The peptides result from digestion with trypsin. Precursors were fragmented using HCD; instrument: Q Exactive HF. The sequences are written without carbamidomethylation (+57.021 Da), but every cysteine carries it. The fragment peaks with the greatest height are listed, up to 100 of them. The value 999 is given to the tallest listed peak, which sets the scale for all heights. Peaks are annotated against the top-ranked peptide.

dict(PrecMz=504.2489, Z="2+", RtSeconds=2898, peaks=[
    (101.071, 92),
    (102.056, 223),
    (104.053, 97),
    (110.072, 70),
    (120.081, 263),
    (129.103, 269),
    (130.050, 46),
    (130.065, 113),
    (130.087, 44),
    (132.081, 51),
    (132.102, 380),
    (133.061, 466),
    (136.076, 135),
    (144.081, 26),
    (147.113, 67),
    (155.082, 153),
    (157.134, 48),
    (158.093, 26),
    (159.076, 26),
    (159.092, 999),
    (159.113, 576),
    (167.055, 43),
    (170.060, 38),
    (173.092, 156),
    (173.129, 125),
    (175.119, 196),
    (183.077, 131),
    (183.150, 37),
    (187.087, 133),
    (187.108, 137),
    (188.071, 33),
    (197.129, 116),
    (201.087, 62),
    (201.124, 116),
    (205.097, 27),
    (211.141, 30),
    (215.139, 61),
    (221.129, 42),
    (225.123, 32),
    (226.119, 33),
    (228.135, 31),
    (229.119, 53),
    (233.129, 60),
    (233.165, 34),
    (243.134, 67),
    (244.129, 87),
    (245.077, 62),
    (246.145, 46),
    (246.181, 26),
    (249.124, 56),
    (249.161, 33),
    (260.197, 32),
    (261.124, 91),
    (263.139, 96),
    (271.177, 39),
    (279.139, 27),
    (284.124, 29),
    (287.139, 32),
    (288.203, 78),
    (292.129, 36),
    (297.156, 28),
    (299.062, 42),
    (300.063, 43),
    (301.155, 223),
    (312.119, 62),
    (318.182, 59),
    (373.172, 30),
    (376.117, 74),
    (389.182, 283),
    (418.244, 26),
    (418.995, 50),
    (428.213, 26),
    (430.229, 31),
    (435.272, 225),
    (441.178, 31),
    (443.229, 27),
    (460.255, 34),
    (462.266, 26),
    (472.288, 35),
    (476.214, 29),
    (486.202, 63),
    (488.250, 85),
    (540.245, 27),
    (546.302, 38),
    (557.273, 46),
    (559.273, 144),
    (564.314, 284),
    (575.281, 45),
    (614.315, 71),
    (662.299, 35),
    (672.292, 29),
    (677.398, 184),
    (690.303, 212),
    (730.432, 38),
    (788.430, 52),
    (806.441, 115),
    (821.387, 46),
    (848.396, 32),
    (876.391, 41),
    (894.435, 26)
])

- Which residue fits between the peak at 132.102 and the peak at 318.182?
  The distance between the peaks is 186.080, which fits the residue mass of tryptophan (W), 186.079.

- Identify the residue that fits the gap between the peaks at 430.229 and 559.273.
  Gap 129.044: glutamate (E), residue mass 129.043.

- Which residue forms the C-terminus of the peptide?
  The residue is leucine or isoleucine (L/I).

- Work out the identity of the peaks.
  y1 +I (132.102); y2 +W (318.182); y6 (821.387); b2 +SV (187.108); b4 +KD (430.229); b5 +E (559.273); b7 +MW (876.391); a2 (159.113); a7 (848.396); KDE internal (373.172); DEM internal (376.117); imm. E (102.056); imm. M (104.053); imm. W (159.092)

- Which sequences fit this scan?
  SVKDEMWI 0.95